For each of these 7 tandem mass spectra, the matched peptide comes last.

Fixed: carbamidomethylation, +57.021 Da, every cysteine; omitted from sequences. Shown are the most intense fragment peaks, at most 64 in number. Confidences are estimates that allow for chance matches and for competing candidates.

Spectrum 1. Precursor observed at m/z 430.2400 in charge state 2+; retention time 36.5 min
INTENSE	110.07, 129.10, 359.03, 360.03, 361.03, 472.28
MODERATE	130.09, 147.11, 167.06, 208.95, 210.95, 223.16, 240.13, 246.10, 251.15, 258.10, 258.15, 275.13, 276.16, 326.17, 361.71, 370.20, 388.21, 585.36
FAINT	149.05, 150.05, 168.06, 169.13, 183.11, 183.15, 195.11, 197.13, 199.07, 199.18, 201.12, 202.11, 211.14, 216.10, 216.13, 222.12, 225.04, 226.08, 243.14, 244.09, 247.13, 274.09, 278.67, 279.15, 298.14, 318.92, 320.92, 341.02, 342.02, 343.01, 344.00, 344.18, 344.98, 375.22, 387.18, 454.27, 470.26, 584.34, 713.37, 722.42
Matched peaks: 147.11 (y1); 276.16 (y2); 375.22 (y3); 472.28 (y4); 585.36 (y5); 722.42 (y6); 361.71 (y6^2+); 275.13 (b2); 388.21 (b3); 243.14 (b4^2+); 713.37 (b6); 129.10 (y1-H2O); 130.09 (y1-NH3); 258.15 (y2-H2O); 454.27 (y4-H2O); 370.20 (b3-H2O); 247.13 (a2); 326.17 (int PVE); 110.07 (immonium H)
Peptide call: HHIPVEK
Match confidence: 0.90
Modifications: none
Matched intensity: 44%
Taxon: Homo sapiens

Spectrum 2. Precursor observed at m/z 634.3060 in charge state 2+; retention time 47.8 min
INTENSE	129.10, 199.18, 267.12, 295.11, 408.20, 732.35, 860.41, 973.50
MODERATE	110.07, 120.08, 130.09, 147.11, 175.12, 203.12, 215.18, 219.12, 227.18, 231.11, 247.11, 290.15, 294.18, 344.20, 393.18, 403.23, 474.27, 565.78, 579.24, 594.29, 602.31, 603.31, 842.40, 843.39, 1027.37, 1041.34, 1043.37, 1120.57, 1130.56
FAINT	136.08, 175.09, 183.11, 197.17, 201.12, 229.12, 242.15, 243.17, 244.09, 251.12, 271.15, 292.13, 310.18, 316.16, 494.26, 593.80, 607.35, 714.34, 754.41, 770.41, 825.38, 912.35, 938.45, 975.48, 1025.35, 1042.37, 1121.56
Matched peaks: 175.12 (y1); 290.15 (y2); 403.23 (y3); 474.27 (y4); 603.31 (y5); 732.35 (y6); 860.41 (y7); 973.50 (y8); 1120.57 (y9); 295.11 (b2); 408.20 (b3); 714.34 (y6-H2O); 842.40 (y7-H2O); 843.39 (y7-NH3); 231.11 (b2-CH4SO); 344.20 (b3-CH4SO); 267.12 (a2); 602.31 (precursor-CH4SO^2+); 201.12 (int ID-CO); 229.12 (int ID); 242.15 (int LQ); 120.08 (immonium F)
Peptide call: M(+15.99)FLQEEAIDR
Match confidence: 0.99
Modifications: oxidation on M1
Matched intensity: 54%
Taxon: Homo sapiens

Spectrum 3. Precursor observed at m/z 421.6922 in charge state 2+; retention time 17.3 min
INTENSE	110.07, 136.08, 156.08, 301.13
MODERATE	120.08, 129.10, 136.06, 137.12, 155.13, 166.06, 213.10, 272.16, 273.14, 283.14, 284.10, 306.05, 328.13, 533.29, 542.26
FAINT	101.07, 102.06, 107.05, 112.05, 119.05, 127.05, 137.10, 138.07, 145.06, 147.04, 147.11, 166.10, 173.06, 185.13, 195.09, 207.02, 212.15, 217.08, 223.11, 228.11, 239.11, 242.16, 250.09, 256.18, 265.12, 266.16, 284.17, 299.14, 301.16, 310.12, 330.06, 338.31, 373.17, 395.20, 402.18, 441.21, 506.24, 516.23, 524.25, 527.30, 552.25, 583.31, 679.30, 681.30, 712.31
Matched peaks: 156.08 (y1); 213.10 (y2); 328.13 (y3); 441.21 (y4); 542.26 (y5); 301.13 (b2); 402.18 (b3); 138.07 (y1-H2O); 195.09 (y2-H2O); 310.12 (y3-H2O); 524.25 (y5-H2O); 273.14 (a2); 145.06 (int N(+0.98)G-CO); 173.06 (int N(+0.98)G); 239.11 (int HT); 110.07 (immonium H); 136.08 (immonium Y)
Peptide call: YHTIN(+0.98)GH
Match confidence: 0.99
Modifications: deamidation on N5
Matched intensity: 56%

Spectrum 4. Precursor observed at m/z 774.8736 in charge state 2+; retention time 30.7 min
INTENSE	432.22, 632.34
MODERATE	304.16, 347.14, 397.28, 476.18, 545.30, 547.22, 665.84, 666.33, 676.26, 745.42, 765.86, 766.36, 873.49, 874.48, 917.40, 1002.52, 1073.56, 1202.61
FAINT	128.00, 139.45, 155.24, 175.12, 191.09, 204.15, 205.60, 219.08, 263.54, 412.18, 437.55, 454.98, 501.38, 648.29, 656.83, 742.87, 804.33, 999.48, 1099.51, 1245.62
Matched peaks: 175.12 (y1); 304.16 (y2); 432.22 (y3); 545.30 (y4); 632.34 (y5); 745.42 (y6); 873.49 (y7); 1002.52 (y8); 1073.56 (y9); 1202.61 (y10); 665.84 (y11^2+); 219.08 (b2); 347.14 (b3); 476.18 (b4); 547.22 (b5); 676.26 (b6); 804.33 (b7); 917.40 (b8); 656.83 (y11-H2O^2+); 412.18 (b4-CH4SO); 1099.51 (b10-H2O); 191.09 (a2); 742.87 (precursor-CH4SO^2+); 765.86 (precursor-H2O^2+); 766.36 (precursor-NH3^2+)
Peptide call: M(+15.99)AQEAEQISIQER
Match confidence: 0.99
Modifications: oxidation on M1
Matched intensity: 85%
Taxon: Homo sapiens

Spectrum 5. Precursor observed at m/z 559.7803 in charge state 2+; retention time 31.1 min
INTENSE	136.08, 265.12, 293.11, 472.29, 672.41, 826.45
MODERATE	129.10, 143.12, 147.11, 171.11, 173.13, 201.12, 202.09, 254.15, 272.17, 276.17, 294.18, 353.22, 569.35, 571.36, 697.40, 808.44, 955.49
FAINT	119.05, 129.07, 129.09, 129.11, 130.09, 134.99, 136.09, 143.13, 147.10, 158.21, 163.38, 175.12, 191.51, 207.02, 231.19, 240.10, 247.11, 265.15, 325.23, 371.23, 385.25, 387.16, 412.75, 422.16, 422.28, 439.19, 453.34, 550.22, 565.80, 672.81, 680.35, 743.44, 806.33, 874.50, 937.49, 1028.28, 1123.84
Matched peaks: 147.11 (y1); 294.18 (y2); 422.28 (y3); 569.35 (y4); 697.40 (y5); 826.45 (y6); 955.49 (y7); 293.11 (b2); 422.16 (b3); 550.22 (b4); 129.10 (y1-H2O); 130.09 (y1-NH3); 276.17 (y2-H2O); 808.44 (y6-H2O); 937.49 (y7-H2O); 265.12 (a2); 136.08 (immonium Y)
Peptide call: YEEQFKFK
Match confidence: 0.99
Modifications: none
Matched intensity: 58%
Taxon: Homo sapiens

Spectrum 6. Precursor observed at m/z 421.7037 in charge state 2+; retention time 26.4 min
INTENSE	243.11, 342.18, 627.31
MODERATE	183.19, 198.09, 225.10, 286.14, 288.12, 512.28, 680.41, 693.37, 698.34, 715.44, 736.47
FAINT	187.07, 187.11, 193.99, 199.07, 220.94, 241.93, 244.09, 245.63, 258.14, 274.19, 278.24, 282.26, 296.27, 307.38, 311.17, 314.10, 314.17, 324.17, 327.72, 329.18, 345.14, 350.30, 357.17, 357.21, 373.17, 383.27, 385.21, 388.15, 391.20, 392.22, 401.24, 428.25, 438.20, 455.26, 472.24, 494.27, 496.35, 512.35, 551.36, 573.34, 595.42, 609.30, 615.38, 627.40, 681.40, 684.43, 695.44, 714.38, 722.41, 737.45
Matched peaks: 243.11 (y2); 342.18 (y3); 455.26 (y4); 512.28 (y5); 627.31 (y6); 698.34 (y7); 388.15 (b4); 225.10 (y2-H2O); 324.17 (y3-H2O); 494.27 (y5-H2O); 609.30 (y6-H2O); 198.09 (b2-H2O); 187.07 (int AD); 187.11 (int VS); 244.09 (int ADG); 286.14 (int DGI); 357.17 (int ADGI); 357.21 (int GIVS); 385.21 (int DGIV)
Peptide call: (+43.01)-TADGIVSH
Match confidence: 0.99
Modifications: carbamylation on the N-terminus
Matched intensity: 64%
Taxon: Homo sapiens

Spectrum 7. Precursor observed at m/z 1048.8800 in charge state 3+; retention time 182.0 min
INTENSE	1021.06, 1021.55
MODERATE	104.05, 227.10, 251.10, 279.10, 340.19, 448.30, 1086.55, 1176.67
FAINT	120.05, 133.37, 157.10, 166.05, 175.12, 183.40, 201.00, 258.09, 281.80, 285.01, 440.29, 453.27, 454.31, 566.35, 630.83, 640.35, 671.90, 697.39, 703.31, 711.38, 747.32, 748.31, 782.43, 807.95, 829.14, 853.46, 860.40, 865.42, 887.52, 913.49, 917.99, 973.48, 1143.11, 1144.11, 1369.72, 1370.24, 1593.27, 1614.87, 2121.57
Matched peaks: 175.12 (y1); 640.35 (y5); 711.38 (y6); 782.43 (y7); 853.46 (y8); 1176.67 (y11); 1614.87 (y15); 807.95 (y15^2+); 1021.06 (y19^2+); 1086.55 (y20^2+); 1143.11 (y21^2+); 279.10 (b2); 747.32 (b6); 860.40 (b7); 973.48 (b8); 251.10 (a2); 227.10 (int EP); 340.19 (int PEL); 453.27 (int PELL); 566.35 (int PELLL); 104.05 (immonium M); 1021.55 (y19^2+ isotope)
Peptide call: DYEPELLLMPSNQPVNQPILAAAQSLHR
Match confidence: 0.90
Modifications: none
Matched intensity: 70%
Taxon: Homo sapiens

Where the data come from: The sample derives from Homo sapiens. The peptide ions were fragmented by HCD.